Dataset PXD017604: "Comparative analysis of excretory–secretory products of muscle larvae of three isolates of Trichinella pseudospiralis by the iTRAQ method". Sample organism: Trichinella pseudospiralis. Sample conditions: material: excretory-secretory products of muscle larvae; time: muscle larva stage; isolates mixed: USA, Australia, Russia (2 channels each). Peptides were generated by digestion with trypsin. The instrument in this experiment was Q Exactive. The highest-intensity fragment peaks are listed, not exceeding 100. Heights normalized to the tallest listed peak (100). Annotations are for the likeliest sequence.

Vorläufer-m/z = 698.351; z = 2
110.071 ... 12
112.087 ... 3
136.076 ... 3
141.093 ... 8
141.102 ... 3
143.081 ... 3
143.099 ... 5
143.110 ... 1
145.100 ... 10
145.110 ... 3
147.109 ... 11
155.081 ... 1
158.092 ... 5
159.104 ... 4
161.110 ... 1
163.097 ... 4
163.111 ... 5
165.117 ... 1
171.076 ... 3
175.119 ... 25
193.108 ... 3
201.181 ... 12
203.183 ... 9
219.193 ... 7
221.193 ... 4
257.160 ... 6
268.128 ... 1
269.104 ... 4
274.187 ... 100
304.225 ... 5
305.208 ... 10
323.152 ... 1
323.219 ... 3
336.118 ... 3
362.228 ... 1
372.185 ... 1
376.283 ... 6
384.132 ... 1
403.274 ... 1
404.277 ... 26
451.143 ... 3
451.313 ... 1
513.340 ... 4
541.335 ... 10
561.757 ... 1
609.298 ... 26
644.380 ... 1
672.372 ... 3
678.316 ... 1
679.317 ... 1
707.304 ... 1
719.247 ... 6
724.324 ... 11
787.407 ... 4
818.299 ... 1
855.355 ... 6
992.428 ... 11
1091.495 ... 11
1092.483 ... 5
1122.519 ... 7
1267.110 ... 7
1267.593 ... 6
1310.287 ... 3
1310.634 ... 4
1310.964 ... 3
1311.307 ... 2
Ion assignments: {"110.071": "imm(H)", "112.087": "imm(R-17)", "136.076": "imm(Y)", "158.092": "y1-17", "175.119": "y1", "257.160": "y2-17", "268.128": "y4-17^2+", "269.104": "internal-HM", "274.187": "y2", "336.118": "internal-N[+0.9840]GY", "372.185": "y3-17", "376.283": "a1", "384.132": "internal-HMN[+0.9840]", "404.277": "b1", "451.143": "internal-N[+0.9840]GYD", "513.340": "a2", "541.335": "b2", "561.757": "b7^2+", "609.298": "y5", "644.380": "a3", "672.372": "b3", "707.304": "y6-17", "724.324": "y6", "787.407": "b4", "855.355": "y7", "992.428": "y8", "1122.519": "b7"}
Leading candidate: [+304.2054]-VHMN[+0.9840]GYDVR
Reliability: confident
Modified residues: an iTRAQ 8-plex tag on the N-terminus and deamidation on N4 | Formula: C53[13C]7H94N17[15N]O18S | Explained intensity: 62% | Backbone bonds with an ion: 6 of 8 | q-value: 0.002 | Neutral mass: 1394.687 Da